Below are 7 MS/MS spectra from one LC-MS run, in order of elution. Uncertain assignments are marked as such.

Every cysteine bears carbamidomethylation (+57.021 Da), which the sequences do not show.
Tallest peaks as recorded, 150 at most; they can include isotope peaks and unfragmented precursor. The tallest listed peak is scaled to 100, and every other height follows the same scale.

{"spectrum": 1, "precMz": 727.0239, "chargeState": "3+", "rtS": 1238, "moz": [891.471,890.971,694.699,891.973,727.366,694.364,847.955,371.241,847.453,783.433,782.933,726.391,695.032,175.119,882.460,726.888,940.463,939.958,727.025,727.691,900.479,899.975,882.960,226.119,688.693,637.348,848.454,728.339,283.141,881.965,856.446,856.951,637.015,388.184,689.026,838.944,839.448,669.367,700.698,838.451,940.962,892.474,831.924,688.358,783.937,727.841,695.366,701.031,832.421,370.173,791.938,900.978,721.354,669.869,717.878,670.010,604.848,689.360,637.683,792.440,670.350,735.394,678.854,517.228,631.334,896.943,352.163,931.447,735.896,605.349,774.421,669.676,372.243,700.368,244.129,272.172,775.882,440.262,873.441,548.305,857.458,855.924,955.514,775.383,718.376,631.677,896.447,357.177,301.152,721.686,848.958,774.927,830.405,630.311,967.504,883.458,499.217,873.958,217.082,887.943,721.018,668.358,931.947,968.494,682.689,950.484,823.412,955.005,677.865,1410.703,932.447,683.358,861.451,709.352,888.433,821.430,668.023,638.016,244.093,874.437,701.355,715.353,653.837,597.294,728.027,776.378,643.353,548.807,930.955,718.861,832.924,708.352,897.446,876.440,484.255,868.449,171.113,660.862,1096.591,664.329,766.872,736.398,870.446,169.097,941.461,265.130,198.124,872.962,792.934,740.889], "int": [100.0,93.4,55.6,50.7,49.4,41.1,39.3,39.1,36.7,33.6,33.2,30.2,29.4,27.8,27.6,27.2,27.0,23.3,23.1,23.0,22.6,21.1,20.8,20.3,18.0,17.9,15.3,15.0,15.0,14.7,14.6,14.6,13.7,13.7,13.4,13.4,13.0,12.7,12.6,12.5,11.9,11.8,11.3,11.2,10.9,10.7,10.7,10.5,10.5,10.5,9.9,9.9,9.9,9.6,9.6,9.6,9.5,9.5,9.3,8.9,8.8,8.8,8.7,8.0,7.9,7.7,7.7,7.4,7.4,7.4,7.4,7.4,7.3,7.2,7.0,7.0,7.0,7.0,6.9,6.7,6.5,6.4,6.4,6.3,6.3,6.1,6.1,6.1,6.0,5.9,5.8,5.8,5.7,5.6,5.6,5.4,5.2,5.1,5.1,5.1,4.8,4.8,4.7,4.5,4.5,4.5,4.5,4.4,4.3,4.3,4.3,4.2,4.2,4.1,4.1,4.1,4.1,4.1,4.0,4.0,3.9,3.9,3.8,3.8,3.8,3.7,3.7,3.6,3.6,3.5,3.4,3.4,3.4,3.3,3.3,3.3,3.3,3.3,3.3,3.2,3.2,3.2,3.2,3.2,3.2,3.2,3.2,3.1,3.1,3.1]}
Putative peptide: APGGSESEPVTTPVLRGLSS[Phospho]R as its M+2 isotope, very weak or APGGSESEPVTTPVLRGLS[Phospho]SR as its M+2 isotope, very weak
Neutral mass: 2178.050 Da (M+2 peak)
Ions assigned for the first candidate: 169.097 [b2], 175.119 [y1], 198.124 [a3], 226.119 [b3], 265.130 [b4-H2O], 283.141 [b4], 352.163 [b5-H2O], 370.173 [b5], 484.255 [y8++], 499.217 [b6], 683.358 [y12++], 868.449 [y7], 950.484 [y8-NH3], 967.504 [y8]

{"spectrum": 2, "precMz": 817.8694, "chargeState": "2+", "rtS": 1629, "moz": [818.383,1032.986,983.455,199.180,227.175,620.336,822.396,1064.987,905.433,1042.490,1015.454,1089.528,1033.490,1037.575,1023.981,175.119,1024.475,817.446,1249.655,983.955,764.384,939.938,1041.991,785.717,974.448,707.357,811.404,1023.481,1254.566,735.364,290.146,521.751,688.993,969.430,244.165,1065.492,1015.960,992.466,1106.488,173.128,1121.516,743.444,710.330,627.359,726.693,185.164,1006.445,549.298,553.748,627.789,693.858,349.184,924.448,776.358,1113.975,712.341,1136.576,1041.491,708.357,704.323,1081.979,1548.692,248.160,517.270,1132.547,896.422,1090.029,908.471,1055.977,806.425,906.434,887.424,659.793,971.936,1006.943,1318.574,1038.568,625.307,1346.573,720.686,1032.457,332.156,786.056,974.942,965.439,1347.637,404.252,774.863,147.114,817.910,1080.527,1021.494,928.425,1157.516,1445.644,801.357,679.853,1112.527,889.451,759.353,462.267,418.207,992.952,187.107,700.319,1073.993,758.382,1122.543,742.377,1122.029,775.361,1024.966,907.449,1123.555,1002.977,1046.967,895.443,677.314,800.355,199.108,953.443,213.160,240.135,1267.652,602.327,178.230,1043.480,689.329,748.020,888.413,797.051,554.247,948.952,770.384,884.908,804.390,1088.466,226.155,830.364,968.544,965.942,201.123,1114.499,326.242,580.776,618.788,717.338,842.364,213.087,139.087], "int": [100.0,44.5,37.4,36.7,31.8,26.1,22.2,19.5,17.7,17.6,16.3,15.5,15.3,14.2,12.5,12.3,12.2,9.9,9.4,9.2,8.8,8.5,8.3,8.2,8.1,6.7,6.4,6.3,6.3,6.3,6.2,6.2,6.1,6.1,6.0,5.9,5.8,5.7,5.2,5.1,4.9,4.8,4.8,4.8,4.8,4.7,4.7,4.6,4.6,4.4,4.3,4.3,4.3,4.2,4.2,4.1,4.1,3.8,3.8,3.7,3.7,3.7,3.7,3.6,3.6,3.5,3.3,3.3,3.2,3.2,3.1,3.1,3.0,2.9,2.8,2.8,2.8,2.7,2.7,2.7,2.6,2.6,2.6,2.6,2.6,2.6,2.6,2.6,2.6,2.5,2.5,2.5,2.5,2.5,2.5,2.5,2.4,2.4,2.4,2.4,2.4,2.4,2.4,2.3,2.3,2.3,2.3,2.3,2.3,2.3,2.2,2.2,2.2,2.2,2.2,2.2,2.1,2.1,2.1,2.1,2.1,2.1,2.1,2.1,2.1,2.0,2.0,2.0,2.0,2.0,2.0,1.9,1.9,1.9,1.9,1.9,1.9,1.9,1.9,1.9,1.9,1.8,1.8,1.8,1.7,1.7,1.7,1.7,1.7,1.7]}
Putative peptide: S[Phospho]LSGSTNTVSSEGVTK as its M+1 isotope, very weak or SLSGSTNT[Phospho]VSSEGVTK as its M+1 isotope, very weak or SLSGS[Phospho]TNTVSSEGVTK as its M+1 isotope, very weak
Neutral mass: 1633.724 Da (M+1 peak)
Ions assigned for the first candidate: 147.114 [y1], 248.160 [y2], 404.252 [y4], 602.327 [y6-H2O], 620.336 [y6], 625.307 [y13-NH3++], 707.357 [y7], 708.357 [y7 iso1], 806.425 [y8], 889.451 [y9-H2O]

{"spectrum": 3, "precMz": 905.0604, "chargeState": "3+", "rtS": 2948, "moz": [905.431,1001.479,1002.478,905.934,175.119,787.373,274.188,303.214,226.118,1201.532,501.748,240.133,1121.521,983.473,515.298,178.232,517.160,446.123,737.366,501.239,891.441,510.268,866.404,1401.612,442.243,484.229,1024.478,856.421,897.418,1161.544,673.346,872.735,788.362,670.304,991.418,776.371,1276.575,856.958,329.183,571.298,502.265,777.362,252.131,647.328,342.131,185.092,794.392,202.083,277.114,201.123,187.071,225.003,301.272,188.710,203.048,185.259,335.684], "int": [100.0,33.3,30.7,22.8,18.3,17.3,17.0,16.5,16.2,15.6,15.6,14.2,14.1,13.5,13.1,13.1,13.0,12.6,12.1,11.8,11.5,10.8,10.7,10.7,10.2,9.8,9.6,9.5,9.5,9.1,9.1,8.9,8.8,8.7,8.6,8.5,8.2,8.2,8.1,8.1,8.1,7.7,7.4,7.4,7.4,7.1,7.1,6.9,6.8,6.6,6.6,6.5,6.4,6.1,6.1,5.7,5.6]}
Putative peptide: DRWITDNQDS[Phospho]ADVDPQEHSFTR as its M+1 isotope, strong
Elemental formula: C110H163N34O45P | Bonds covered: 7 of 21 | Protein match: HECT-type E3 ubiquitin transferase (Herc1, E9PZP8) | Location: 1324-1345 | Taxon: Mus musculus | Neutral mass: 2712.159 Da (M+1 peak) | Order taken from the database: D1-I4, T5-D6, N7-D14, P15-Q16, S19-T21
Ions assigned: 175.119 [y1], 501.239 [y8++], 510.268 [y4], 571.298 [b4], 647.328 [y5], 776.371 [y6], 787.373 [b6], 983.473 [y8-H2O], 1001.479 [y8], 1002.478 [y8 iso1]

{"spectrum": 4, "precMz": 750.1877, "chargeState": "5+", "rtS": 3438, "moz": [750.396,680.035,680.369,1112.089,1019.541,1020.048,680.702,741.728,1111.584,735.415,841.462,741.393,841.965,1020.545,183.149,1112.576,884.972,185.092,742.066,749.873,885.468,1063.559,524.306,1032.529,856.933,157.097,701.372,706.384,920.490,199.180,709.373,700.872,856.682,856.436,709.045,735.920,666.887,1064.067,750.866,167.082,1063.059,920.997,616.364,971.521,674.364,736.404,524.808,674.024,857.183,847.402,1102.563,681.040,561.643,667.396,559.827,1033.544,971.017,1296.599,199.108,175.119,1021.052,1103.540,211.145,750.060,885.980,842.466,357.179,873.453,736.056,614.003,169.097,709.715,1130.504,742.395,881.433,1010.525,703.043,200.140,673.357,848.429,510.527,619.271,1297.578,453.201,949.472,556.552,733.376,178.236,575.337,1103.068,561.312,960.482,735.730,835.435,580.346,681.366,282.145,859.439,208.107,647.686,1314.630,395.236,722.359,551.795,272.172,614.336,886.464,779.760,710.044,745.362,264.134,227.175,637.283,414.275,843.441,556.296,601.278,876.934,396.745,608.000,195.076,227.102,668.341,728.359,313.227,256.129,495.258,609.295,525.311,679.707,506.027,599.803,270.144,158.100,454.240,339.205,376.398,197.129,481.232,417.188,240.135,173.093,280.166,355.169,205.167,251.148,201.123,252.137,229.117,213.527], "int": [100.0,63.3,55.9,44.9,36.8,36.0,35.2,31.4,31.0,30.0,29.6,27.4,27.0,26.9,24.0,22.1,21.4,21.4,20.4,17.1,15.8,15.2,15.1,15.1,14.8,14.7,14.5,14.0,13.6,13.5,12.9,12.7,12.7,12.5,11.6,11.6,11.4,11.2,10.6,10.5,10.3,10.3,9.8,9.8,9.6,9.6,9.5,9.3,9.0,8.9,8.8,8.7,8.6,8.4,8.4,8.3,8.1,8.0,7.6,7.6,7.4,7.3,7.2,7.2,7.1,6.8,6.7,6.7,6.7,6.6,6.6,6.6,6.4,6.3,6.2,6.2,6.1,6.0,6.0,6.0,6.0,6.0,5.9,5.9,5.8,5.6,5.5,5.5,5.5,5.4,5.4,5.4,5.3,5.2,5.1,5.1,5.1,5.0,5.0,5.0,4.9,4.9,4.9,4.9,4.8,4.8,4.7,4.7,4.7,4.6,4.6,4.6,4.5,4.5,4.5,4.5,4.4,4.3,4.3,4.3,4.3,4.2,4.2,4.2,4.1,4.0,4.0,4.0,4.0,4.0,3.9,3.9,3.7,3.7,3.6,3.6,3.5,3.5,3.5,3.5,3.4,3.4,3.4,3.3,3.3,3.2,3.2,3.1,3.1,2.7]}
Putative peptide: IAKTPSPPEEPSPLPSPT[Phospho]ASPN[Deamidated]HTLAPASPAPVRPR as its M+1 isotope, moderate or IAKTPS[Phospho]PPEEPSPLPSPTASPNHTLAPASPAPVRPR as its M+2 isotope, very weak
Neutral mass: 3745.902 Da (M+1 peak)
Ions assigned for the first candidate: 175.119 [y1], 240.135 [internal APA], 256.129 [internal ASP], 264.134 [internal PSP-H2O], 272.172 [y2], 282.145 [internal PSP], 313.227 [b3], 339.205 [b7-H2O++], 396.745 [y7++], 414.275 [b4], 524.306 [y10++], 524.808 [y10++ iso1], 525.311 [y10++ iso2], 559.827 [y11++], 561.312 [y16+++], 561.643 [y16+++ iso1], 580.346 [b6-H2O], 609.295 [b12-NH3++], 614.003 [y18+++], 614.336 [y18+++ iso1], 616.364 [y12++], 637.283 [internal PSPPEE], 666.887 [y13++], 735.415 [y14++], 735.920 [y14++ iso1], 841.462 [y16++], 841.965 [y16++ iso1], 842.466 [y16++ iso2], 884.972 [y17++], 885.468 [y17++ iso1], 920.490 [y18++], 920.997 [y18++ iso1], 1010.525 [y20-H3PO4++], 1032.529 [b10-H2O], 1102.563 [y22-H3PO4++], 1103.068 [y22-H3PO4++ iso1], 1130.504 [b22-NH3++], 1314.630 [b25++]

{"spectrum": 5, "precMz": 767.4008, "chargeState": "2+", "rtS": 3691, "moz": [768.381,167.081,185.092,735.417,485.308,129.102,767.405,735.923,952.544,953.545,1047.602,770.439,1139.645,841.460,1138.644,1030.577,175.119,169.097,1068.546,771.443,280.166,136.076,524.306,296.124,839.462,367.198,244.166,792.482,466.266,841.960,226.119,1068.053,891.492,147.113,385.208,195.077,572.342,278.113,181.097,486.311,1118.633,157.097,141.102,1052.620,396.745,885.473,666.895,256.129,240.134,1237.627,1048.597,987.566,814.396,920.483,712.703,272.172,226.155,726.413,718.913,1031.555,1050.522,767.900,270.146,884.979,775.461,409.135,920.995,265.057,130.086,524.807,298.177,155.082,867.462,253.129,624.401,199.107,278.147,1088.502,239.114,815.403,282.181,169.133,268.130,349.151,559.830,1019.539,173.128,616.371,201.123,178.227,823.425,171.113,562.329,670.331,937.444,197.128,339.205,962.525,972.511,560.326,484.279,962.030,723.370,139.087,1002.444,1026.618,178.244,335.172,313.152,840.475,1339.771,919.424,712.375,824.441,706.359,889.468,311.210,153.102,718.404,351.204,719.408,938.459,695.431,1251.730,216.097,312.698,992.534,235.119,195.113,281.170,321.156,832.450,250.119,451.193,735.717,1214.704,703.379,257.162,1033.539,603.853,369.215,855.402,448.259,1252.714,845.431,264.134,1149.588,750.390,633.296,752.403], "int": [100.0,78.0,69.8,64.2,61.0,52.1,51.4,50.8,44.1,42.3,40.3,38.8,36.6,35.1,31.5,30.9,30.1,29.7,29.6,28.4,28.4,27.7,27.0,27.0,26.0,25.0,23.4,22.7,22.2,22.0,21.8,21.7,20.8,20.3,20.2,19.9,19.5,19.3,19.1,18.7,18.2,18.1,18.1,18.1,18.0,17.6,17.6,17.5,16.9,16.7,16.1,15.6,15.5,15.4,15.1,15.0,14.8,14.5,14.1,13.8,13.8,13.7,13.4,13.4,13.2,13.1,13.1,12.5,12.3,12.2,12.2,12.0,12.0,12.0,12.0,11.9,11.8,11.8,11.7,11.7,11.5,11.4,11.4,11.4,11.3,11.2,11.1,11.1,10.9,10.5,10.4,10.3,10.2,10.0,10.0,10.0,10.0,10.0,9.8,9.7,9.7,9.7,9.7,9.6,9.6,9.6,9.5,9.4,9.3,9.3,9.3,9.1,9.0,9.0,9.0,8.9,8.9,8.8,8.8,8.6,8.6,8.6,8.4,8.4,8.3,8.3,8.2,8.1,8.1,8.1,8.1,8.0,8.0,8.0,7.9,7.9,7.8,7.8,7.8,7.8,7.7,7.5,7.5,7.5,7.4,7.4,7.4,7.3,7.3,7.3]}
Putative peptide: PSISVIS[Phospho]PTSPGALK, very strong
Elemental formula: C65H113N16O24P | Bonds covered: 9 of 14 | Protein match: Regulating synaptic membrane exocytosis protein 1 (Rims1, Q99NE5) | Location: 557-571 | Taxon: Mus musculus | Neutral mass: 1532.787 Da | Order taken from the database: P1-S2, P8-T9, P11-L14
Ions assigned: 129.102 [y1-H2O], 130.086 [y1-NH3], 147.113 [y1], 157.097 [a2], 167.081 [b2-H2O], 185.092 [b2], 226.119 [internal PGA], 280.166 [b3-H2O], 281.170 [b3-H2O iso1], 298.177 [b3], 313.152 [internal SPGA], 367.198 [b4-H2O], 385.208 [b4], 466.266 [b5-H2O], 484.279 [b5], 485.308 [y5], 486.311 [y5 iso1], 572.342 [y6], 718.404 [p-H3PO4++], 770.439 [y8], 771.443 [y8 iso1], 839.462 [y9-H3PO4], 919.424 [y9-H2O], 937.444 [y9], 952.544 [y10-H3PO4], 953.545 [y10-H3PO4 iso1], 1050.522 [y10], 1138.644 [y12-H3PO4], 1139.645 [y12-H3PO4 iso1], 1149.588 [y11], 1251.730 [y13-H3PO4]

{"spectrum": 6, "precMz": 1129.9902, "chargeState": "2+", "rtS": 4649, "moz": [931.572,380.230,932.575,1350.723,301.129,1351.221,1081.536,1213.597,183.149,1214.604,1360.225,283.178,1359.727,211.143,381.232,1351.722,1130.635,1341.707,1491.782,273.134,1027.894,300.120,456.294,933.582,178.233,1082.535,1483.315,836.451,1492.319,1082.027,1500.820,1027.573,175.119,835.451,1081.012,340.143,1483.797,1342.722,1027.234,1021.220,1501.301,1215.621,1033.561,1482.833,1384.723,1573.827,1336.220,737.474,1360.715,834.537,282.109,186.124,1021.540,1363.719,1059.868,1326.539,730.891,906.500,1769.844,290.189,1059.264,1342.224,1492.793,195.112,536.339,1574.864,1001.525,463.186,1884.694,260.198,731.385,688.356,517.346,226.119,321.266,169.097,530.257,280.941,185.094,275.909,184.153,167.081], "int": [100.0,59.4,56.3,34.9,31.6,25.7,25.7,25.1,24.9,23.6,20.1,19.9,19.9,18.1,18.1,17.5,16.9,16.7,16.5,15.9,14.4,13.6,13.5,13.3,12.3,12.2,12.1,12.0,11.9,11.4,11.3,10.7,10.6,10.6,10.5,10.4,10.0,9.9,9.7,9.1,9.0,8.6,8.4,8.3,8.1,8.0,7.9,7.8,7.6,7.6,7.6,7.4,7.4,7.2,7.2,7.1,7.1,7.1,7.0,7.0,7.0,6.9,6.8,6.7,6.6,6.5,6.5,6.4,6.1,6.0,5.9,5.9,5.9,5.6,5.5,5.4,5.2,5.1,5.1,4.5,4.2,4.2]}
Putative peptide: HYTVGSY[Phospho]DSFDAPSDYIIK as its M+1 isotope, very weak or HYT[Phospho]VGSYDSFDAPSDYIIK as its M+1 isotope, very weak or HYTVGS[Phospho]YDSFDAPSDYIIK as its M+1 isotope, very weak or HYTVGSYDS[Phospho]FDAPSDYIIK as its M+1 isotope, very weak
Neutral mass: 2257.966 Da (M+1 peak)
Ions assigned for the first candidate: 260.198 [y2], 273.134 [a2], 301.129 [b2], 536.339 [y4], 835.451 [y7], 836.451 [y7 iso1], 906.500 [y8], 1021.540 [y9]

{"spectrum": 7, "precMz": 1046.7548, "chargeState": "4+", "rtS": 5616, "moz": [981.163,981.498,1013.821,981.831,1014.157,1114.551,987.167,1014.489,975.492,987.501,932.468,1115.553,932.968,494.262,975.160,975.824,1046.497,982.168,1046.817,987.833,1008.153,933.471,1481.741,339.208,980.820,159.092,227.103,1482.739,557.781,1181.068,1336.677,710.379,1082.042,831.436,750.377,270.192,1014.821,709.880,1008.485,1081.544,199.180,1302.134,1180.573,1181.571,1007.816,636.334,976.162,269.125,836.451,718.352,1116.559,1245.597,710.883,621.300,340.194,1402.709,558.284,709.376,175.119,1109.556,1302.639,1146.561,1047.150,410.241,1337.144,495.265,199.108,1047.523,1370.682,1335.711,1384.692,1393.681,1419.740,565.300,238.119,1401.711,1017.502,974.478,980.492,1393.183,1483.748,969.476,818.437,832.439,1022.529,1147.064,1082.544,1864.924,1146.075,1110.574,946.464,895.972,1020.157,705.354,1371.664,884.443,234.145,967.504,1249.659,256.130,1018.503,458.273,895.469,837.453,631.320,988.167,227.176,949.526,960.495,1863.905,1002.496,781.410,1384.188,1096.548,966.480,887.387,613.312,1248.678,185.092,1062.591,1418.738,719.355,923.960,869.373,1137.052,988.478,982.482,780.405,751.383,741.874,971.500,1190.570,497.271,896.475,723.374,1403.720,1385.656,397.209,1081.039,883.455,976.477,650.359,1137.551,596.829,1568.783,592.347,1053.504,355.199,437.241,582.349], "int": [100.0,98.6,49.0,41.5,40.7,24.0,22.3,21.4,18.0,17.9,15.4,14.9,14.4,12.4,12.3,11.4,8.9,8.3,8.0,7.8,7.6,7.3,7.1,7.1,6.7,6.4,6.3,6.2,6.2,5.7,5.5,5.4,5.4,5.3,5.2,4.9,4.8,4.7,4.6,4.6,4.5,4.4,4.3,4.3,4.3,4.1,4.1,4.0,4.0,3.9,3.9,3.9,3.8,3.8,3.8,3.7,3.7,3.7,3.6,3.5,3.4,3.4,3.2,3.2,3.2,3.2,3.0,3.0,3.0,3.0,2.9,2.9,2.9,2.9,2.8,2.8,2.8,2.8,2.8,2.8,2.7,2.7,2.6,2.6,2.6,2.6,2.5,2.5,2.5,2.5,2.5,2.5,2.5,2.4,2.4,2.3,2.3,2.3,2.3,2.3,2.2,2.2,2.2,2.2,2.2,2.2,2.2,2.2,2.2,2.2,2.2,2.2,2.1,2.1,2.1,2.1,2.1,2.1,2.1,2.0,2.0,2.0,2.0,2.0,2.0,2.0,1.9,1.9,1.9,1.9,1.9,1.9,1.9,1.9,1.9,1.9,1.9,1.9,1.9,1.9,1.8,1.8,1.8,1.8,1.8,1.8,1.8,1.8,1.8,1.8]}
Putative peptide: LLPEPLQASLWS[Phospho]PSAVCGMTTPPTSPGNVPADLSHPYSK as its M+1 isotope, weak or LLPEPLQASLWSPS[Phospho]AVCGMTTPPTSPGNVPADLSHPYSK as its M+1 isotope, very weak or LLPEPLQASLWSPSAVCGMTT[Phospho]PPTSPGNVPADLSHPYSK as its M+1 isotope, very weak or LLPEPLQASLWSPSAVCGMT[Phospho]TPPTSPGNVPADLSHPYSK as its M+1 isotope, very weak
Protein match: Hamartin (Tsc1, Q9EP53) | Location: 337-375 | Taxon: Mus musculus | Neutral mass: 4182.990 Da (M+1 peak)
Ions assigned for the first candidate: 159.092 [imm. W], 199.108 [y3++], 199.180 [a2], 227.176 [b2], 234.145 [y2], 238.119 [internal PSA-H2O], 256.130 [internal PSA], 269.125 [internal PGN], 355.199 [internal PSAV], 397.209 [y3], 410.241 [internal PLQA], 437.241 [internal LPEP], 494.262 [y4], 495.265 [y4 iso1], 497.271 [internal PLQAS], 557.781 [y10++], 558.284 [y10++ iso1], 565.300 [internal PEPLQ], 613.312 [y5-H2O], 621.300 [internal PADLSH], 631.320 [y5], 636.334 [internal PEPLQA], 718.352 [y6], 719.355 [y6 iso1], 831.436 [y7], 832.439 [y7 iso1], 923.960 [y18-NH3++], 932.468 [y18++], 932.968 [y18++ iso1], 933.471 [y18++ iso2], 946.464 [y8], 974.478 [y19-NH3++], 1017.502 [y9], 1018.503 [y9 iso1], 1046.497 [p++++], 1096.548 [y10-H2O], 1114.551 [y10], 1115.553 [y10 iso1], 1116.559 [y10 iso2], 1481.741 [y14], 1482.739 [y14 iso1], 1483.748 [y14 iso2], 1568.783 [y15]

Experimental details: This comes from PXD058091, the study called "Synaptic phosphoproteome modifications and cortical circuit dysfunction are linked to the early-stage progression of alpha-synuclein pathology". The biological material was derived from Mus musculus. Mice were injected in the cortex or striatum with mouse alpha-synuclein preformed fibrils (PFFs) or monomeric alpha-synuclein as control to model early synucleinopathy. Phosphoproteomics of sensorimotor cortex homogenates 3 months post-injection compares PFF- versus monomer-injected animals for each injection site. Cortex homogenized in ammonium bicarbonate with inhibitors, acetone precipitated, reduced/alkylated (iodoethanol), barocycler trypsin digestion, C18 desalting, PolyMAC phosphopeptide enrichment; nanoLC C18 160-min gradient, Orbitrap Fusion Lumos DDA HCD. The sample: strain: C57; material: sensorimotor cortex homogenate; treatment: monomeric alpha-synuclein (control); time: 3 months post-injection; extract: phosphopeptide enrichment (PolyMAC). Peptides were generated by digestion with trypsin. Mass spectrometer: Orbitrap Fusion Lumos. Fragmentation method: HCD.